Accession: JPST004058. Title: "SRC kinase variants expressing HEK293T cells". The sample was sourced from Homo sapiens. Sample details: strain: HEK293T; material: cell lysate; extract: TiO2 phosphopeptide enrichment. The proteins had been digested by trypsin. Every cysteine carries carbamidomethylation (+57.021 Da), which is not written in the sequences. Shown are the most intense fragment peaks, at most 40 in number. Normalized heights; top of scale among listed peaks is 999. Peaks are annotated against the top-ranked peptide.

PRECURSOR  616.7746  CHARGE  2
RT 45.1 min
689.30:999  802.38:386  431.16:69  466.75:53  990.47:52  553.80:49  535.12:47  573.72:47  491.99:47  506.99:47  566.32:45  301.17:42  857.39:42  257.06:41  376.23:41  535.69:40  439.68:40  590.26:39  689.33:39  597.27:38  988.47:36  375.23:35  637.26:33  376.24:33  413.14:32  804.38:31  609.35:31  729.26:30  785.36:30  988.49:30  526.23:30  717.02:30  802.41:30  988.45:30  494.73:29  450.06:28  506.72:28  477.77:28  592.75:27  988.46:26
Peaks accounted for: 375.23 = y3 +ISR; 689.30 = y5 +AY[Phospho]; 802.38 = y6 +I; 988.46 = y7 +W; 494.73 = y7(2+); 431.16 = b3 +EDW; 785.36 = y6-NH3; 413.14 = b3-H2O; 526.23 = b4-H2O; 597.27 = b5-H2O
Peptide: EDWIAY[Phospho]ISR
Estimated confidence: firm
Mods: phosphorylation on Y6
Chemical formula: C53H78N13O19P
Calculated mass: 1231.5275 Da
Intensity explained: 60%
Bond coverage: 4 of 8
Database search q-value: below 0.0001
Taxon: Homo sapiens
Precursor neutral mass: 1231.535 Da
Order not fixed by the main ion series: E1-D2, A5-Y6, I7-R9